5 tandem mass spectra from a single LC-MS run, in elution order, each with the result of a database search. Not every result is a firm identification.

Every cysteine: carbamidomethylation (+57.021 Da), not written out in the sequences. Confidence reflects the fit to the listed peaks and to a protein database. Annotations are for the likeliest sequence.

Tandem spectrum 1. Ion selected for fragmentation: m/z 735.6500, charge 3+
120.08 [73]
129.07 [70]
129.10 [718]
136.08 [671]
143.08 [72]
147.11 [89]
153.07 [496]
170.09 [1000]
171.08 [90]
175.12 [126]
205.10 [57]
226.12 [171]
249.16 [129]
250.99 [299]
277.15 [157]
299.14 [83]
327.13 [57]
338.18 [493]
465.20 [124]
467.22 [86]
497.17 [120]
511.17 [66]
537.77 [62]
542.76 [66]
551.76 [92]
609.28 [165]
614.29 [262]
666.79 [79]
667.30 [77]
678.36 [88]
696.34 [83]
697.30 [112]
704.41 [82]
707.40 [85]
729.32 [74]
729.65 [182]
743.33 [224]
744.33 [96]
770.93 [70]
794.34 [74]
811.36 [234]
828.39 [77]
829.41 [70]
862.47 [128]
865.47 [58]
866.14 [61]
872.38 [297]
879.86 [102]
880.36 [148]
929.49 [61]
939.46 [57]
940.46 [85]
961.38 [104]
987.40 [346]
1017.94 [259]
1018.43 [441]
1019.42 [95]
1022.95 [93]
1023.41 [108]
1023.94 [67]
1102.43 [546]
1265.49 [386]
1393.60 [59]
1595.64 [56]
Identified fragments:
y(1)+ +R: 175.12
y(2)+ +Y: 338.18
y(3)+ +E: 467.22
y(4)+ +F: 614.29
y(5)+ +E: 743.33
y(6)+ +E: 872.38
y(7)+ +D: 987.40
y(8)+ +D: 1102.43
y(9)+ +Y: 1265.49
y(10)+ +K: 1393.60
y(10)++: 697.30
y(12)+ +SD: 1595.64
y(13)++ +Y: 879.86
y(14)++ +Y: 961.38
y(15)++ +I: 1017.94
b(1)+ +(+42.01)-Q: 171.08
y(4)-NH3++: 299.14
b(6)-H2O+: 794.34
a(1)+: 143.08
parent-H2O+++: 729.65
internal IY-CO: 249.16
internal IY: 277.15
internal YY: 327.13
imm F: 120.08
imm Y: 136.08
y(13)++ iso1: 880.36
y(15)++ iso1: 1018.43
Candidates: {"(+42.01)-QIYYSDKYDDEEFEYR": 0.99}
Calculated monoisotopic mass: 2203.9222 Da
Organism: Homo sapiens

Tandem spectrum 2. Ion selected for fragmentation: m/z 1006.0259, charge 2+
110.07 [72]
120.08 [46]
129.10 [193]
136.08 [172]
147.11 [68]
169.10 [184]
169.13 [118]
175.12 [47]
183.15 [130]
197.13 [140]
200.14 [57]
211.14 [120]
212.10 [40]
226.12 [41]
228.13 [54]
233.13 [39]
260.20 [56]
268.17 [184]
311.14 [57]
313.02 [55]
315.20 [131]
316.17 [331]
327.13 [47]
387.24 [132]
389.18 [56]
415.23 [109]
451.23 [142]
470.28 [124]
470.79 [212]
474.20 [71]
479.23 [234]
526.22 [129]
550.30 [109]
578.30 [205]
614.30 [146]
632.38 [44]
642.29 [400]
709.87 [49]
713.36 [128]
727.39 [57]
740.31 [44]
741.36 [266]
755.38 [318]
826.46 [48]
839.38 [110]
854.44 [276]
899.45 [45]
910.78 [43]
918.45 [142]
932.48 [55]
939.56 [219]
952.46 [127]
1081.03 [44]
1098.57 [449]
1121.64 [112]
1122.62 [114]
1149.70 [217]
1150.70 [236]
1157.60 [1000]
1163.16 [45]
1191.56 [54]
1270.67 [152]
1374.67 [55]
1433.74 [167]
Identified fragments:
y(1)+ +K: 147.11
y(2)+ +L: 260.20
y(5)+ +CLV: 632.38
y(8)+ +AND: 932.48
y(10)+ +PQ: 1157.60
y(11)+ +I: 1270.67
y(12)+ +Y: 1433.74
b(2)+ +VP: 197.13
b(3)+ +A: 268.17
b(4)+ +F: 415.23
b(5)+ +Y: 578.30
b(6)+ +Y: 741.36
b(7)+ +I: 854.44
y(1)-H2O+: 129.10
y(15)-NH3++: 899.45
a(2)+: 169.13
a(4)+: 387.24
a(5)+: 550.30
a(6)+: 713.36
internal PAF: 316.17
internal PAFY: 479.23
internal PQAND: 526.22
internal PAFYY: 642.29
internal PAFYYI: 755.38
imm F: 120.08
imm Y: 136.08
Candidates: {"VPAFYYIPQANDCLVLK": 0.99}
Calculated monoisotopic mass: 2010.0285 Da
Organism: Homo sapiens

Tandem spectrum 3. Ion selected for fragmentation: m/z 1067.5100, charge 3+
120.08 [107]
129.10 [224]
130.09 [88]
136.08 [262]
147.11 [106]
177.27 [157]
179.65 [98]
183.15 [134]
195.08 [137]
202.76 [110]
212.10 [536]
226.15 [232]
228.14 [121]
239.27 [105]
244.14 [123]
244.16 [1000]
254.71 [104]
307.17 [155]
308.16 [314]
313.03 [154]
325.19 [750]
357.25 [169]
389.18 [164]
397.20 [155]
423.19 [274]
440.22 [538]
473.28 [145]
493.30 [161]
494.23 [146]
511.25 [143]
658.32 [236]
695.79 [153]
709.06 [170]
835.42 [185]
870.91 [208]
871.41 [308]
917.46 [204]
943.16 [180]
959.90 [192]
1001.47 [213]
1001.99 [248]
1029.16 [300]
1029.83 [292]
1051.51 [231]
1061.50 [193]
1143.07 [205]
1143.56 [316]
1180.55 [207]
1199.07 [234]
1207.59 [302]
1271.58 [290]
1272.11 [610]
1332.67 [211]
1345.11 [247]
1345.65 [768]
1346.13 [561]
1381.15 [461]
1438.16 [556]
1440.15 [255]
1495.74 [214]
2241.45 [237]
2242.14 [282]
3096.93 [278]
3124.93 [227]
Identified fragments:
y(1)+ +K: 147.11
y(2)+ +P: 244.16
y(3)+ +L: 357.25
y(7)+: 835.42
y(15)++: 871.41
y(17)++ +FL: 1001.47
y(20)++ +GQV: 1143.56
y(21)++ +Q: 1207.59
y(22)++ +E: 1272.11
y(23)++ +F: 1345.65
y(24)++ +A: 1381.15
b(2)+ +NP: 212.10
b(3)+ +L: 325.19
b(4)+ +D: 440.22
b(5)+ +A: 511.25
b(6)+ +F: 658.32
y(1)-H2O+: 129.10
y(1)-NH3+: 130.09
y(2)-H2O+: 226.15
y(21)-NH3++: 1199.07
b(2)-NH3+: 195.08
b(3)-H2O+: 307.17
b(3)-NH3+: 308.16
b(4)-NH3+: 423.19
b(5)-NH3+: 494.23
parent-H2O+++: 1061.50
internal QV: 228.14
imm F: 120.08
imm Y: 136.08
Candidates: {"NPLDAFEQGQVFLGN(+0.98)KEQGYEAYEDLPK": 0.40, "NPLDAFEQGQVFLGNKEQ(+0.98)GYEAYEDLPK": 0.30, "NPLDAFEQGQ(+0.98)VFLGNKEQGYEAYEDLPK": 0.10, "NPLDAFEQ(+0.98)GQVFLGNKEQGYEAYEDLPK": 0.05}
These differ only in where the modification sits.
Organism: Homo sapiens

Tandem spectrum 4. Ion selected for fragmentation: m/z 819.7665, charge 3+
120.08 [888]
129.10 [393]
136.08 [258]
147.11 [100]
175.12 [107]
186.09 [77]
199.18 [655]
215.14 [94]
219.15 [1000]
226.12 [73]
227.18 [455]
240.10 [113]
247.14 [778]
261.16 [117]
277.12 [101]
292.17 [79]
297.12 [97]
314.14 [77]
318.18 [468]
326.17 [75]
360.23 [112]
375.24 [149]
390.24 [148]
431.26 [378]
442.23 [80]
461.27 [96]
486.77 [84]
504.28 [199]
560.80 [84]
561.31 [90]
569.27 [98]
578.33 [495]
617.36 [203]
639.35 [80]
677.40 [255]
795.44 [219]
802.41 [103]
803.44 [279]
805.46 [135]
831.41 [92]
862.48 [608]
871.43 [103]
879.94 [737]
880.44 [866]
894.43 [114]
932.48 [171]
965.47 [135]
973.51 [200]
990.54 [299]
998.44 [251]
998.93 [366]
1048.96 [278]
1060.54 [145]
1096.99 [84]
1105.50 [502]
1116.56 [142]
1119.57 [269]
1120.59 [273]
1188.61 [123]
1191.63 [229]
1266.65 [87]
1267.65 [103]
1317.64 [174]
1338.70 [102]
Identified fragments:
y(1)+ +K: 147.11
y(2)+ +N: 261.16
y(3)+ +G: 318.18
y(4)+ +L: 431.26
y(5)+ +F: 578.33
y(6)+ +V: 677.40
y(7)+ +Q: 805.46
y(8)+ +G: 862.48
y(9)+ +Q: 990.54
y(10)+ +E: 1119.57
y(11)+ +F: 1266.65
b(2)+ +LL: 227.18
b(3)+ +Y: 390.24
b(6)+ +YKN: 795.44
b(9)++ +PLD: 560.80
b(10)+ +A: 1191.63
b(11)+ +F: 1338.70
y(1)-H2O+: 129.10
y(9)-NH3+: 973.51
y(16)-H2O++: 879.94
y(16)-NH3++: 880.44
a(2)+: 199.18
internal QG: 186.09
internal VF-CO: 219.15
internal VF: 247.14
internal FE: 277.12
internal YK: 292.17
internal QGQ: 314.14
internal PLD: 326.17
internal VFL: 360.23
imm F: 120.08
imm Y: 136.08
b(9)++ iso1: 561.31
y(10)+ iso1: 1120.59
y(11)+ iso1: 1267.65
Candidates: {"LLYYKNPLDAFEQGQVFLGNK": 0.99}
Calculated monoisotopic mass: 2456.2740 Da
Organism: Homo sapiens

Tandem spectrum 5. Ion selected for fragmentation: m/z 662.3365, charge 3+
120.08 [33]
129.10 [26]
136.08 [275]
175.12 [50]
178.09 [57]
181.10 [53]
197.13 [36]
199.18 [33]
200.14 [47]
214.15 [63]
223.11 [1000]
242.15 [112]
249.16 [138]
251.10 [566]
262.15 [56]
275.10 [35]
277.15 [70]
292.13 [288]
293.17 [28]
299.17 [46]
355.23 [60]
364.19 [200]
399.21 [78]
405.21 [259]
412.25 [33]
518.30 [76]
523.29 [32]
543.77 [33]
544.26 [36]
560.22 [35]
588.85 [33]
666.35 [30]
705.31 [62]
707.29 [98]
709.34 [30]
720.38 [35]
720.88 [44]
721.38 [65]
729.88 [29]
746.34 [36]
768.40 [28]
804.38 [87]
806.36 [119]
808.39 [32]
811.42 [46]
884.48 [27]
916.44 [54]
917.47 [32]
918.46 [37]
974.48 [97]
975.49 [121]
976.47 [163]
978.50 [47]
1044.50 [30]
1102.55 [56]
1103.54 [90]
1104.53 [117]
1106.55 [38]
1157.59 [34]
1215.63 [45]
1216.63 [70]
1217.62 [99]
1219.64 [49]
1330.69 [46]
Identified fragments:
y(1)+ +R: 175.12
y(2)+ +S: 262.15
y(3)+ +H: 399.21
y(7)+: 918.46
y(8)+ +G: 975.49
y(9)+ +Q(+0.98): 1104.53
y(10)+ +L: 1217.62
y(11)+ +I: 1330.69
y(12)++ +Q: 729.88
y(13)++ +Y: 811.42
b(2)+ +SY: 251.10
b(3)+ +L: 364.19
b(6)+ +YQI: 768.40
y(9)-H2O++: 543.77
y(9)-NH3++: 544.26
y(12)-H2O++: 720.88
y(12)-NH3++: 721.38
a(2)+: 223.11
internal QI-CO: 214.15
internal QI: 242.15
internal YL-CO: 249.16
internal YL: 277.15
internal YQ: 292.13
internal QIL: 355.23
internal LYQ: 405.21
internal LYQI: 518.30
imm F: 120.08
imm Y: 136.08
Candidates: {"SYLYQILQ(+0.98)GIVFCHSR": 0.95}
Calculated monoisotopic mass: 1983.9877 Da
Organism: Homo sapiens

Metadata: The analysed material came from Homo sapiens. Proteolysis was carried out with trypsin. Method used for fragmentation: HCD.